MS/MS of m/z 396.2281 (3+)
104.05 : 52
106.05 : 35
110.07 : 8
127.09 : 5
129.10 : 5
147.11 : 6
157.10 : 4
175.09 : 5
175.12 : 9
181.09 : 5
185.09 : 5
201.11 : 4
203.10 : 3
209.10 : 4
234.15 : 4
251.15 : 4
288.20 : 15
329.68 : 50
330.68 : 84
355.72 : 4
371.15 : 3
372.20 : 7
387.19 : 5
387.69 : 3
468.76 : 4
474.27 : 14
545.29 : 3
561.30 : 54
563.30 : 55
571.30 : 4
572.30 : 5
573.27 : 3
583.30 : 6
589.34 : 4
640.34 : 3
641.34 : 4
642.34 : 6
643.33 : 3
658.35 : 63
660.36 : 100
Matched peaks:
110.07  H immonium
175.12  y1
251.15  b2
355.72  y6(2+)
468.76  y8(2+)
Suggested sequence: LHPEHALITR - 0.45; else LHPEHAIITR - 0.05
Neutral mass: 1185.662 Da

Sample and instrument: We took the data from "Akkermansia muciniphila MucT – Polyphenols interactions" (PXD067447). The sample material stems from Akkermansia muciniphila ATCC BAA-835. Recorded for this sample: strain: MucT (ATCC BAA-835); material: cells; medium: basal medium; treatment: vehicle control; time: 12 h. The protease used was trypsin. The spectra come from Orbitrap Exploris 480, and fragmentation was by HCD.